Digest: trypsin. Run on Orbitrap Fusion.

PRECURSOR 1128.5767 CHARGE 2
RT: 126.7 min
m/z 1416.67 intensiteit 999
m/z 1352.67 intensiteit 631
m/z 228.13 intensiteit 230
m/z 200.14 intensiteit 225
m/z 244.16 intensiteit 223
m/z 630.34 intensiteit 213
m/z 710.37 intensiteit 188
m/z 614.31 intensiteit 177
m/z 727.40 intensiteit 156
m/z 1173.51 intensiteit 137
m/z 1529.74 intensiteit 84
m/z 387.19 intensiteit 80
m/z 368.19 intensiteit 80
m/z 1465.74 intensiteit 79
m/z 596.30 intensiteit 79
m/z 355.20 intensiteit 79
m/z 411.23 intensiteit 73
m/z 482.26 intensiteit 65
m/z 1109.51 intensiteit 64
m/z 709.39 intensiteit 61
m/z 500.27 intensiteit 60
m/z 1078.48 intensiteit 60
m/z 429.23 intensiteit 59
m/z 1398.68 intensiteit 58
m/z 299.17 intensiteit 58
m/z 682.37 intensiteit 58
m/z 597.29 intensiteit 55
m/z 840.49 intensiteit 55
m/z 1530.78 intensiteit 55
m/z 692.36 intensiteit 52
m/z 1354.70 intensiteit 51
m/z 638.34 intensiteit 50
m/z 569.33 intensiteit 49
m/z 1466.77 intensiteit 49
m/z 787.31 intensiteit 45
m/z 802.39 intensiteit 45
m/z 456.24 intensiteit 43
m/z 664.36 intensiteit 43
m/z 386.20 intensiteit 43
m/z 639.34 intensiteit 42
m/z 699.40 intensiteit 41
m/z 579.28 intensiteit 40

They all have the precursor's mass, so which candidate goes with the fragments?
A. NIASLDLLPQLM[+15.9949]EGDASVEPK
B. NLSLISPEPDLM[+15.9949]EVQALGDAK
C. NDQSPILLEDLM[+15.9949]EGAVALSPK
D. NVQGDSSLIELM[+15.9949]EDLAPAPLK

Answer: A

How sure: 0.99
Fragment assignments: a2 (200.14), b2 (228.13), y2 (244.16), b3 (299.17), y3-H2O (355.20), b4-H2O (368.19), b4 (386.20), int(ASLD) (387.19), int(SLDL) (429.23), b5-NH3 (482.26), b6-H2O (596.30), b6-NH3 (597.29), b6 (614.31), y6 (630.34), a7 (699.40), b7-H2O (709.39), b7-NH3 (710.37), b7 (727.40), y8 (802.39), b8 (840.49), y10 (1078.48), y13-CH4SO (1352.67), y13 (1416.67), y14 (1529.74)